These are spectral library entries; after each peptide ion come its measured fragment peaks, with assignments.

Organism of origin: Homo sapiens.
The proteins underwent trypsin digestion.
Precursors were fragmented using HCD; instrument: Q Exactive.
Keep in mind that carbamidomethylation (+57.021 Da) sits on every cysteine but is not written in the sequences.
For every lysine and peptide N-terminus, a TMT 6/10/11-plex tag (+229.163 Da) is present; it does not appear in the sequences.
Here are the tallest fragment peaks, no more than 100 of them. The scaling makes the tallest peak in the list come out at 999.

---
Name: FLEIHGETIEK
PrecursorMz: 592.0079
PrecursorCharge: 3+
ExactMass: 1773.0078
mz: [120.081, 133.043, 136.076, 158.092, 166.061, 167.093, 169.133, 171.113, 173.149, 175.119, 176.160, 185.092, 186.153, 187.071, 187.144, 188.159, 195.088, 197.129, 213.087, 215.114, 215.139, 230.170, 232.140, 234.123, 248.181, 251.150, 258.091, 270.108, 280.165, 288.119, 299.176, 306.120, 308.171, 324.130, 340.849, 345.224, 349.243, 350.180, 365.238, 373.220, 376.275, 377.239, 388.523, 402.458, 402.707, 407.167, 409.211, 421.260, 426.255, 435.257, 440.253, 442.239, 456.237, 458.308, 462.327, 463.768, 487.307, 490.323, 505.318, 507.910, 514.291, 515.251, 521.790, 523.764, 524.767, 528.289, 530.599, 536.273, 543.312, 557.306, 569.807, 578.814, 579.280, 582.281, 585.297, 588.311, 594.628, 605.377, 618.361, 618.403, 619.365, 655.815, 664.330, 673.400, 678.367, 704.455, 714.438, 719.450, 719.842, 728.359, 731.451, 732.449, 761.361, 800.390, 830.482, 848.493, 869.504, 887.504, 905.514, 1042.565]
RelativeIntensity: [177, 23, 34, 47, 45, 20, 23, 17, 19, 140, 22, 17, 22, 22, 26, 24, 90, 17, 18, 33, 16, 421, 54, 20, 362, 34, 17, 21, 21, 23, 30, 34, 16, 28, 32, 135, 37, 17, 52, 28, 291, 162, 44, 51, 21, 29, 56, 51, 35, 167, 56, 44, 51, 39, 47, 122, 58, 194, 296, 40, 56, 119, 49, 20, 28, 95, 19, 73, 16, 24, 66, 23, 22, 144, 46, 31, 32, 23, 36, 126, 999, 20, 19, 16, 23, 95, 19, 191, 45, 25, 27, 500, 22, 24, 24, 68, 25, 24, 241, 29]
ion: ["F immonium", null, null, null, null, "int HG-28", null, null, null, null, null, null, null, "int GE", "int TI-28", null, "int HG", "int TI-18", null, null, "int TI", "tag ion", null, null, null, "int IH", null, "int GET-18", null, "int GET", null, "int HGE-18", "int IHG", "int HGE", null, null, "a1", null, null, null, "y1", "b1", null, null, null, null, null, null, "b5-18^2", "b5^2", null, null, null, null, "a2", "b6^2", "y2-18", "b2", "y2", null, null, null, "y7^2", null, null, "b7^2", null, null, null, null, "b8-18^2", "b8^2", null, null, null, null, null, null, null, "y3", "b3", null, null, null, null, "a4", "b4-18", "y4", null, null, null, "b4", null, null, "y5-18", "y5", "b5", "y6-18", "y6", "y7"]
ID confidence: 99%

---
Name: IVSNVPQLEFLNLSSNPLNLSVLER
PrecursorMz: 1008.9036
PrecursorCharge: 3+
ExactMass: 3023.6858
mz: [120.081, 138.055, 158.092, 175.119, 183.113, 183.149, 198.124, 200.140, 211.108, 211.145, 215.140, 226.119, 228.134, 230.170, 233.165, 243.134, 249.123, 261.160, 277.119, 287.136, 297.156, 304.162, 311.208, 315.167, 315.260, 325.188, 339.203, 341.219, 343.255, 371.737, 375.203, 390.203, 400.219, 417.246, 420.263, 438.271, 440.252, 442.323, 451.219, 458.272, 468.246, 475.778, 484.292, 488.288, 516.315, 529.355, 540.835, 587.319, 603.347, 605.356, 615.315, 615.403, 625.387, 639.347, 642.396, 643.398, 678.890, 714.472, 716.430, 725.438, 728.398, 741.466, 742.467, 813.451, 830.474, 842.444, 848.996, 939.586, 943.556, 950.552, 955.528, 967.579, 1022.600, 1023.590, 1040.611, 1080.664, 1137.634, 1154.655, 1209.705, 1224.670, 1241.686, 1310.706, 1311.693, 1328.718, 1356.772, 1424.785, 1441.801, 1469.858, 1538.819, 1555.847, 1651.904, 1668.925, 1815.984]
RelativeIntensity: [54, 16, 10, 101, 14, 24, 29, 30, 12, 18, 15, 297, 63, 52, 28, 51, 14, 22, 13, 11, 17, 32, 15, 11, 35, 69, 100, 12, 84, 23, 28, 19, 16, 66, 29, 33, 29, 82, 28, 11, 211, 13, 41, 14, 38, 61, 105, 12, 104, 51, 31, 39, 43, 10, 19, 422, 18, 150, 49, 13, 11, 35, 999, 12, 53, 17, 22, 21, 19, 12, 18, 158, 17, 18, 263, 39, 14, 83, 90, 13, 106, 21, 22, 219, 34, 10, 52, 14, 30, 78, 12, 27, 13]
ion: ["F immonium", null, "y1-17", "y1", null, "int PL-28", "int PQ-28", "int LN-28", null, "int PL", "int LE-28", "int PQ", "int LN", "tag ion", "int FL-28", "int LE", "int EF-28", "int FL", "int EF", "y2-17", "int NLS-18", "y2", null, "int NLS", "a1", "int VPQ", "int PQL", "int LNL", "b1", null, "int FLN", "int LEF", "y3-17", "y3", null, "int VPQL", null, "b2", null, null, "int PQLE", null, null, "int FLNL", "y4", "b3", null, null, "y5", null, "int PQLEF", "a4", "b4-18", null, null, "b4", null, "a5", "y6", "b5-17", "int PQLEFL", null, "b5", "y7-17", "y7", null, null, "a7", "y8", "b7-17", null, "b7", "y9-18", "y9-17", "y9", "b8", "y10-17", "y10", "b9", "y11-17", "y11", "y12-18", "y12-17", "y12", "b10", "y13-17", "y13", "b11", "y14-17", "y14", "y15-17", "y15", "y16"]
ID confidence: 99%

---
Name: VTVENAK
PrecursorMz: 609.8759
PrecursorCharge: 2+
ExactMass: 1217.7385
mz: [120.081, 155.126, 158.092, 167.055, 173.129, 173.149, 175.119, 175.156, 176.159, 186.153, 188.160, 201.123, 218.150, 221.084, 222.157, 225.043, 229.167, 230.170, 239.095, 247.196, 248.181, 280.220, 285.009, 293.194, 294.217, 299.062, 301.244, 313.244, 329.238, 331.255, 337.241, 344.203, 344.976, 355.070, 365.239, 376.275, 386.259, 390.201, 410.775, 412.276, 418.995, 424.776, 425.272, 429.303, 430.286, 433.309, 447.313, 453.284, 462.292, 474.806, 479.779, 493.778, 501.361, 510.798, 511.341, 529.355, 561.318, 561.356, 563.784, 576.354, 587.428, 587.863, 600.825, 600.871, 612.349, 626.345, 658.397, 690.402, 690.862, 702.389, 705.397, 725.884, 744.445, 756.384, 769.443, 772.439, 789.468, 799.439, 806.443, 818.949, 834.454, 836.460, 843.479, 861.491, 866.473, 890.513, 969.426, 971.577, 978.495, 979.497, 989.588, 1020.592, 1043.608, 1044.602, 1046.610, 1047.607, 1060.625, 1061.620, 1063.630, 1064.631]
RelativeIntensity: [39, 36, 16, 36, 17, 65, 81, 12, 62, 47, 67, 20, 14, 13, 43, 13, 17, 999, 88, 31, 128, 14, 57, 17, 12, 64, 203, 14, 275, 13, 34, 18, 17, 158, 41, 322, 40, 14, 92, 14, 33, 13, 13, 18, 188, 19, 200, 16, 16, 14, 15, 53, 46, 163, 15, 93, 20, 124, 40, 67, 13, 52, 20, 35, 15, 43, 143, 136, 19, 34, 16, 15, 16, 12, 17, 87, 103, 14, 71, 18, 37, 65, 44, 19, 55, 258, 13, 13, 12, 17, 69, 19, 19, 41, 20, 36, 67, 185, 130, 286]
ion: [null, null, null, null, null, null, null, null, null, null, null, null, null, null, null, null, null, "tag ion", null, null, null, null, null, null, null, null, "a1", null, "b1", null, null, null, null, null, null, "y1", null, null, null, "b2-18", null, null, null, "y2-18", "b2", null, "y2", null, null, null, null, null, "a3", null, "b3-18", "b3", null, "y3", null, null, null, null, null, "p-18^2", null, null, "b4", "y4", null, null, null, null, "a5", null, null, "b5", "y5", null, null, null, null, null, "b6", null, null, "y6", null, null, null, null, null, null, null, null, null, null, null, null, null, null]
ID confidence: 99%